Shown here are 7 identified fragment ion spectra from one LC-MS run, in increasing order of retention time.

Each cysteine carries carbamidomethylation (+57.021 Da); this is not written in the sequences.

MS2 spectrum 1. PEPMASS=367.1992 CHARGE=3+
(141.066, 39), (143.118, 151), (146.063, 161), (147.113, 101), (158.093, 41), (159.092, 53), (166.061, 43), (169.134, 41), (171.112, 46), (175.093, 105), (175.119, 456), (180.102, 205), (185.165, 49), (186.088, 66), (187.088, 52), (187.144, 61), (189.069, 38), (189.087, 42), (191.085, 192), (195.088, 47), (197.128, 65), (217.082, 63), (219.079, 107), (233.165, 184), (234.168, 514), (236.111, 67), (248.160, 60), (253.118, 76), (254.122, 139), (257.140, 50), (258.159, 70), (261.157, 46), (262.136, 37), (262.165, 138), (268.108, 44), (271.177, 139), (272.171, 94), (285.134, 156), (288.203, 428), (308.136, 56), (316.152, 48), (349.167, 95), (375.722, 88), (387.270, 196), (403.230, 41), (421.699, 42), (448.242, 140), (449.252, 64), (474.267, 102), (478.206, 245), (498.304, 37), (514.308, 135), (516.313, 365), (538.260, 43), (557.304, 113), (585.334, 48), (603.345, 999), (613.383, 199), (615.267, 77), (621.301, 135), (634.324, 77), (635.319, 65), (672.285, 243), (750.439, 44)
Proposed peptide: AMFHVNKPR
Reliability: very strong, 99%
Order not fixed by the main ion series: A1-M2, N6-K7
Fragment ions: 175.119 = y1+; 613.383 = y5+; 514.308 = y4+; 175.093 = a2+; 272.171 = y2+; 375.722 = y6++; 449.252 = y7++; 750.439 = y6+; 158.093 = y1-NH3+

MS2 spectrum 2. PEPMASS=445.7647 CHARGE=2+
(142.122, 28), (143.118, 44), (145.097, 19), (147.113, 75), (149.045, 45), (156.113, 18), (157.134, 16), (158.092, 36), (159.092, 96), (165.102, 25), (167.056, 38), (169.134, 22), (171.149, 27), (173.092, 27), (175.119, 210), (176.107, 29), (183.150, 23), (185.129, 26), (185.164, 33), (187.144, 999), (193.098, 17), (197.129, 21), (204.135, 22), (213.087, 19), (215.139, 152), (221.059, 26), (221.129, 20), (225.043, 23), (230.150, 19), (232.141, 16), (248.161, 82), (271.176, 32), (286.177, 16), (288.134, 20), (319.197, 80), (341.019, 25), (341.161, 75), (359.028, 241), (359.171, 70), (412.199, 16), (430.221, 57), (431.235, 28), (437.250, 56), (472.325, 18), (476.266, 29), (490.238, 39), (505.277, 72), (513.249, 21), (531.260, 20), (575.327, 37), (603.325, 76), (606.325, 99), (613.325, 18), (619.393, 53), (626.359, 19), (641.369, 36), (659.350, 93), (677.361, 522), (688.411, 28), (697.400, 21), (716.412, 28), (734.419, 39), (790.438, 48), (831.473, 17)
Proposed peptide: RDFAIIR
Reliability: strong, 90%
Order not fixed by the main ion series: none
Fragment ions: 175.119 = y1+; 603.325 = b5+; 437.250 = precursor-NH3++; 619.393 = y5+; 490.238 = b4+; 734.419 = y6+; 575.327 = a5+; 158.092 = y1-NH3+; 271.176 = y2-NH3+; 716.412 = b6+; 688.411 = a6+; 472.325 = y4+

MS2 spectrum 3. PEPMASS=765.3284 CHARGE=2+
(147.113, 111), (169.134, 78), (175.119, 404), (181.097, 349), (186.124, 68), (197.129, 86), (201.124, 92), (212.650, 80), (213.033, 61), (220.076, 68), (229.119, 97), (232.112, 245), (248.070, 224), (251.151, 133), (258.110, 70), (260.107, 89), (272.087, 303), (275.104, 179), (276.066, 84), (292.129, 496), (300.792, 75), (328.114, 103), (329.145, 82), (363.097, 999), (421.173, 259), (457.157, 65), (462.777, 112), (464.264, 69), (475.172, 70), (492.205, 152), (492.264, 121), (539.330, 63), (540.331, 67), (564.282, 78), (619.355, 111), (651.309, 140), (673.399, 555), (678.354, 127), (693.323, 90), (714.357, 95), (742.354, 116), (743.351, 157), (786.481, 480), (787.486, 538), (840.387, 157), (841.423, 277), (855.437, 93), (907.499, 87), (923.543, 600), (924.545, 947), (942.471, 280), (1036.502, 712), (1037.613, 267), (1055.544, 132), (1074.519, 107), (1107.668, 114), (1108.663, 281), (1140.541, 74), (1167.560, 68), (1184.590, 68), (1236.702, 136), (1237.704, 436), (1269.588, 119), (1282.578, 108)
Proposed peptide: SCDMPVFENAMTK
Reliability: very strong, 99%
Order not fixed by the main ion series: S1-C2, P5-V6, N9-T12
Fragment ions: 363.097 = b3+; 1036.502 = y9+; 248.070 = b2+; 840.387 = y7+; 147.113 = y1+; 1282.578 = y11+; 693.323 = y6+; 564.282 = y5+; 220.076 = a2+; 1167.560 = y10+
Looks chimeric with: YQEALHLGSQLLR, 2+, precursor 764.42. Ions: 175.119 = y1+; 292.129 = b2+; 421.173 = b3+; 492.205 = b4+; 673.399 = y6+; 742.354 = b6+; 786.481 = y7+; 855.437 = b7+; 923.543 = y8+; 1107.668 = y10+; 1236.702 = y11+

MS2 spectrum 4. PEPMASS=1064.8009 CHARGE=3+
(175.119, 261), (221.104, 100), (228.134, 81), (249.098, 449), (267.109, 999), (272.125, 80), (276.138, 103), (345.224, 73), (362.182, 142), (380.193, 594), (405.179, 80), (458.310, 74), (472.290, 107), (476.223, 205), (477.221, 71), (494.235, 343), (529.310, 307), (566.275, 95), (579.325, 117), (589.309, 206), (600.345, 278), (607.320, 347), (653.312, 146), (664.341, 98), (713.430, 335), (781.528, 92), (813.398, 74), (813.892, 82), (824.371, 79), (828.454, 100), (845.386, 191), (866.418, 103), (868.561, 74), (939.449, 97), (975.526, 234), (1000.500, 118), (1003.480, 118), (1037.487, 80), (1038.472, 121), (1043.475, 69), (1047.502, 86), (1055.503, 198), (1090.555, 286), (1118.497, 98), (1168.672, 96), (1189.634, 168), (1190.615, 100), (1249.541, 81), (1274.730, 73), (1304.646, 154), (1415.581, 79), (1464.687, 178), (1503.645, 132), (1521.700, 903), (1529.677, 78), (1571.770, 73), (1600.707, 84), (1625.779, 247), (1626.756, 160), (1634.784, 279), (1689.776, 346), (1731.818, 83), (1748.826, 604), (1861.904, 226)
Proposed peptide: M[Oxidation]KENCMTNYTTIPTEIMDHNVSPFM[Oxidation]R
Reliability: strong, 90%
Order not fixed by the main ion series: M1-K2, N4-I12, T14-I16, N20-V21, P23-M25
Fragment ions: 1689.776 = y14+; 175.119 = y1+; 1625.779 = y14-CH4SO+; 589.309 = y5-CH4SO+; 845.386 = y14++; 653.312 = y5+; 1503.645 = b12+; 1003.480 = y8+; 866.418 = y7+; 276.138 = b2+; 1118.497 = y9+; 566.275 = y4+; 1600.707 = b13+; 1249.541 = y10+; 405.179 = b3+; 813.398 = y14-CH4SO++; 1043.475 = precursor-CH4SO+++

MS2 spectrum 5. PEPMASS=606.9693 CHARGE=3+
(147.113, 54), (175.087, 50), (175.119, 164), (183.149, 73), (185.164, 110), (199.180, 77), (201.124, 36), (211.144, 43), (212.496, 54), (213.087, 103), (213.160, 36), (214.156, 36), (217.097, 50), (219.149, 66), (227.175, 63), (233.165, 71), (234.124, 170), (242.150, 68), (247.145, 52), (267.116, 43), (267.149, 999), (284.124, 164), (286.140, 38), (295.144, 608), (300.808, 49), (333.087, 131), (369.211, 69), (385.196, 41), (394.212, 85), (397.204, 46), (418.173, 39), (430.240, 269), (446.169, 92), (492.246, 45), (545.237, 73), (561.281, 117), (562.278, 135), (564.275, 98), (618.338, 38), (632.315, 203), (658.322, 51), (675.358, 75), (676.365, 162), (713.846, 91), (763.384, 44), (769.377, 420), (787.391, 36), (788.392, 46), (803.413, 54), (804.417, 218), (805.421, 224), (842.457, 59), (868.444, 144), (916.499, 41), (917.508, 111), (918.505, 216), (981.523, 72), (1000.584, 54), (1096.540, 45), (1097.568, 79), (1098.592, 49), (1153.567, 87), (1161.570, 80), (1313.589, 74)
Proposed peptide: NFPDAIPLM[Oxidation]GEQALMR
Reliability: strong, 90%
Order not fixed by the main ion series: N1-A5, P7-L8, G10-E11, Q12-M15
Fragment ions: 805.421 = y7+ 13C; 804.417 = y7+; 234.124 = a2+; 175.119 = y1+; 868.444 = b8+; 1161.570 = y10+; 545.237 = b5+; 658.322 = b6+; 618.338 = y5+; 787.391 = y7-NH3+

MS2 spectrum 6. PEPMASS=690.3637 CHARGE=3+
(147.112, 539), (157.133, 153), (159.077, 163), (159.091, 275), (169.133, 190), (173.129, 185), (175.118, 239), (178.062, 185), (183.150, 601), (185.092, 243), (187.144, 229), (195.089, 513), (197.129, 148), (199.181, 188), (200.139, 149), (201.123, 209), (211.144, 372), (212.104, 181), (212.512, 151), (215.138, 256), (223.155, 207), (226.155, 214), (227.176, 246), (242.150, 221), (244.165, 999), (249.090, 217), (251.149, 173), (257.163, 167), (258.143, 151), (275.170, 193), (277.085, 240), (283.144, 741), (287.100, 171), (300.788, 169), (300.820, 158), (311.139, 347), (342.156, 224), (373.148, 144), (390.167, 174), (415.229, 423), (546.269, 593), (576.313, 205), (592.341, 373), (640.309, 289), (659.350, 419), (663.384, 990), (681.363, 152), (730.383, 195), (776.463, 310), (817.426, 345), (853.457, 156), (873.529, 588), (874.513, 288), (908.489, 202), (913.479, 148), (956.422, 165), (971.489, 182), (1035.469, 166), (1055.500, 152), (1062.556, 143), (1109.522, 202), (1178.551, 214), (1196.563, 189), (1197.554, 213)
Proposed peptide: M[Oxidation]ELLHPLGSDSPIAGFLQK
Reliability: very strong, 99%
Order not fixed by the main ion series: M1-E2, L4-H5, P6-D10, G15-L17
Fragment ions: 663.384 = y6+; 546.269 = b10-H2O++; 873.529 = y8+; 147.112 = y1+; 592.341 = y5+; 776.463 = y7+; 640.309 = b5+; 277.085 = b2+; 242.150 = int IAG; 249.090 = a2+; 1178.551 = b11-H2O+; 576.313 = b5-CH4SO+; 1109.522 = b10+; 275.170 = y2+; 1196.563 = b11+; 390.167 = b3+; 258.143 = y2-NH3+

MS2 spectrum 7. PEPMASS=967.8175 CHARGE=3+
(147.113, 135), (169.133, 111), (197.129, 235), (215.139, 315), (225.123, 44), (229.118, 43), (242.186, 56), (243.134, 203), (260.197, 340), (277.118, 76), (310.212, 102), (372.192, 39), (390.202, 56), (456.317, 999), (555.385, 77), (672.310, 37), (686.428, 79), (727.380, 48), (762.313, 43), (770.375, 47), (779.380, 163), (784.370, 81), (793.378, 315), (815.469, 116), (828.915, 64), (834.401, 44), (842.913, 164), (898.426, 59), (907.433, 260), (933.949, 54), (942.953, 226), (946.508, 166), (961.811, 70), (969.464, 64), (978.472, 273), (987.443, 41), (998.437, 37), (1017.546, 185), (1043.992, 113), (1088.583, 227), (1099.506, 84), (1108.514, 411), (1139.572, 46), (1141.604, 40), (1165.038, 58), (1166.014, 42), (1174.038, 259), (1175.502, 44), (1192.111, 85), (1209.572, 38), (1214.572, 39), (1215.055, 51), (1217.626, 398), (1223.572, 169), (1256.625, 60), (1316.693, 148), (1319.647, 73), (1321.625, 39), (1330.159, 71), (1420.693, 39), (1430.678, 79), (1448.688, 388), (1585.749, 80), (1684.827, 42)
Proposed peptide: ELFESDLDRITEHVEAAMEMVPVLK
Reliability: very strong, 99%
Order not fixed by the main ion series: E1-L2, S5-T11, P22-V23
Fragment ions: 456.317 = y4+; 1108.514 = b19++; 1217.626 = y11+; 1448.688 = b12+; 260.197 = y2+; 215.139 = a2+; 793.378 = b13++; 978.472 = b17++; 907.433 = b15++; 1174.038 = b20++; 197.129 = int VP; 1088.583 = y10+; 942.953 = b16++; 243.134 = b2+; 1017.546 = y9+; 1223.572 = b21++; 946.508 = y8+; 842.913 = b14++; 1316.693 = y12+; 147.113 = y1+; 815.469 = y7+; 1043.992 = b18++; 169.133 = int VP-CO; 310.212 = int PVL; 1192.111 = y21++; 1099.506 = b19-H2O++; 784.370 = b13-H2O++; 1585.749 = b13+; 686.428 = y6+; 1430.678 = b12-H2O+; 555.385 = y5+; 277.118 = int FE; 1319.647 = b11+; 1330.159 = y23++; 961.811 = precursor-H2O+++; 969.464 = b17-H2O++; 1256.625 = y22++; 898.426 = b15-H2O++; 242.186 = y2-H2O+; 390.202 = b3+; 933.949 = b16-H2O++; 1215.055 = b21-NH3++; 727.380 = y13++; 1139.572 = y20-H2O++; 225.123 = b2-H2O+; 229.118 = int DL; 1684.827 = b14+; 372.192 = b3-H2O+; 1321.625 = b23++; 1420.693 = a12+; 1214.572 = b21-H2O++

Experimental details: Species sampled: Rattus norvegicus. Conditions of this sample: strain: Sprague-Dawley; material: liver; treatment: disulfiram; dose: 100 mg/kg body weight; medium: standard diet; time: 12 weeks. Proteolysis was carried out with trypsin. The spectra come from Q Exactive, and fragmentation was by HCD.